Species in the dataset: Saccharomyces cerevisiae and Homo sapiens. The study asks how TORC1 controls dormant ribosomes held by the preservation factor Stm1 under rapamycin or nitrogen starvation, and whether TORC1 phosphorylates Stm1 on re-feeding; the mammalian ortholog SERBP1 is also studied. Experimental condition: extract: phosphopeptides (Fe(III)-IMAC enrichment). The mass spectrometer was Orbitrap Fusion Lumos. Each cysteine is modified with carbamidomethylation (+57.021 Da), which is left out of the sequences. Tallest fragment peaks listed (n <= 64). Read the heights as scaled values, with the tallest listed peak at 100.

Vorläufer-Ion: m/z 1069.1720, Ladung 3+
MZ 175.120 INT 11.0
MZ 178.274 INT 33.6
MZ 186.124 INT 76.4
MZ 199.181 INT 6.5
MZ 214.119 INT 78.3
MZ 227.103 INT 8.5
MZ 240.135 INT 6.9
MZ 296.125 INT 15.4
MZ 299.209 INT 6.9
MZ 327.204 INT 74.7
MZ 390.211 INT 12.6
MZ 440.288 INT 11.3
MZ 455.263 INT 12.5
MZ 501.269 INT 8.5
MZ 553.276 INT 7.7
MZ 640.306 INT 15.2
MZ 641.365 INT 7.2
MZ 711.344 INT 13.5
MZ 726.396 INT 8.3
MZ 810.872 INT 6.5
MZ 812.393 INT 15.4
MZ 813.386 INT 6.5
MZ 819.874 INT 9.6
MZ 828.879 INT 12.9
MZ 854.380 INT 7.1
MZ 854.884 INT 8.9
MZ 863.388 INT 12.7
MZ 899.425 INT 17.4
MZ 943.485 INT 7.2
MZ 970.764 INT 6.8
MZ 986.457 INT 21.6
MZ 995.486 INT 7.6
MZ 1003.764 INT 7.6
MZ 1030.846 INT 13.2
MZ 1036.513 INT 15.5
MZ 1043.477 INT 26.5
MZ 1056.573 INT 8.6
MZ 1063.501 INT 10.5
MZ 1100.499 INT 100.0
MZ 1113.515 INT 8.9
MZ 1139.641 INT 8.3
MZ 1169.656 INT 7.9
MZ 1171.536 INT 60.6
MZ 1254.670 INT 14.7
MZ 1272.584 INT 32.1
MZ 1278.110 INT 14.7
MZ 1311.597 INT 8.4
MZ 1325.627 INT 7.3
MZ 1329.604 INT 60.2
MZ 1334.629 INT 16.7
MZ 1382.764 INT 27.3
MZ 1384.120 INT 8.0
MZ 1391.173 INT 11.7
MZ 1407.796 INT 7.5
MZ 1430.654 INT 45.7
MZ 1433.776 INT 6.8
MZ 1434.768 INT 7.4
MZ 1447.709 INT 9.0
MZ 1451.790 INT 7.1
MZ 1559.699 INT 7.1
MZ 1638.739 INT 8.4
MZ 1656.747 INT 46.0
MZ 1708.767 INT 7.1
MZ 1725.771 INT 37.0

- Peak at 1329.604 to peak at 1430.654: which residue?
  Delta = 101.050; match: threonine (T) (residue mass 101.048).

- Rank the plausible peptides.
  NVLLNSLQKEDKS(ph)PETGTAGGSSTASYSAGR
Assignment confidence: 0.99

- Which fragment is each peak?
  175.120 -> y1, 186.124 -> a2, 214.119 -> b2, 227.103 -> internal PE, 299.209 -> a3, 327.204 -> b3, 390.211 -> y4, 440.288 -> b4, 501.269 -> internal KEDK, 553.276 -> y5, 640.306 -> y6, 641.365 -> b6, 711.344 -> y7, 726.396 -> b13-98^2, 812.393 -> y8, 813.386 -> y8 iso1, 819.874 -> y18-18^2, 828.879 -> y18^2, 863.388 -> y19-98^2, 899.425 -> y9, 986.457 -> y10, 1036.513 -> precursor-98^3, 1043.477 -> y11, 1063.501 -> precursor-17^3, 1100.499 -> y12, 1113.515 -> y23-98^2, 1139.641 -> b10, 1171.536 -> y13, 1254.670 -> b11, 1272.584 -> y14, 1311.597 -> y15-18, 1329.604 -> y15, 1334.629 -> y27-98^2, 1382.764 -> b12, 1391.173 -> y28-98^2, 1430.654 -> y16, 1447.709 -> y29-98^2, 1451.790 -> b13-98, 1559.699 -> y17, 1638.739 -> y18-18, 1656.747 -> y18, 1725.771 -> y19-98

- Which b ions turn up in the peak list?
  b2, b3, b4, b6, b10, b11 and b12.

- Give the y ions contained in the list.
  y1, y4, y5, y6, y7, y8, y9, y10, y11, y12, y13, y14, y15, y16, y17 and y18.

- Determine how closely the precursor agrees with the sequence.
  The expected m/z is 1069.1718, making the error +0.2 ppm.

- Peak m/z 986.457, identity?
  Ion: y10. m/z: 986.457. Corresponds to the last 10 residues (SSTASYSAGR), charge 1+.